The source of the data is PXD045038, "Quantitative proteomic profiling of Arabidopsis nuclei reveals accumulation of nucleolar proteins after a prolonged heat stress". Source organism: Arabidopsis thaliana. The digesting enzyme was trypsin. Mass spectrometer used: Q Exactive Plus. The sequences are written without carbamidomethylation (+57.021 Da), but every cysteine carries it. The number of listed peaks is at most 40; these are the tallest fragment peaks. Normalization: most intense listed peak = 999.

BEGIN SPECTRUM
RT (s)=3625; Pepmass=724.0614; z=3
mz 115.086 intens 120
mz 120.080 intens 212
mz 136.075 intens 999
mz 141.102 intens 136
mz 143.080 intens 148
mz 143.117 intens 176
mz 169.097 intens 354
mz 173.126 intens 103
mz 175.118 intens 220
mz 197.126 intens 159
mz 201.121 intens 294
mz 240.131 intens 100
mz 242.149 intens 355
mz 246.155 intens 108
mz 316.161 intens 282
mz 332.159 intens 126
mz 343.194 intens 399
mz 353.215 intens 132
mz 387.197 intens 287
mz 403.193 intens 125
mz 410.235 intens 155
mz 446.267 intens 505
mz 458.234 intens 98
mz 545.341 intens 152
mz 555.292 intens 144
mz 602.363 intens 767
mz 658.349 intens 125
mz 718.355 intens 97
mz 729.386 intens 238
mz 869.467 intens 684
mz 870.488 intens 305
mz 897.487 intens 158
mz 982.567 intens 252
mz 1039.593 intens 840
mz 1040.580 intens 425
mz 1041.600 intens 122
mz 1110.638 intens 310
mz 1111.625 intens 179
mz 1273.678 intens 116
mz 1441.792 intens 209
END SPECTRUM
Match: AAVTPAFAPAYAGIN[Ammonia-loss]GLGVSLAR [likely, 70%]; else something else [unlikely, 30%]
Ions assigned:
115.086  a2
120.080  immonium F
136.075  immonium Y
141.102  internal PA-CO
143.080  b2
169.097  internal PA
173.126  internal VT-CO
175.118  y1
201.121  internal VT
240.131  internal APA
242.149  b3
246.155  y2
332.159  internal PAY
343.194  b4
403.193  internal APAY
446.267  y4
545.341  y5
555.292  internal PAFAPA
602.363  y6
658.349  b7
729.386  b8
869.467  y9
897.487  b10
982.567  y10
1039.593  y11
1110.638  y12
1273.678  y13
1441.792  y15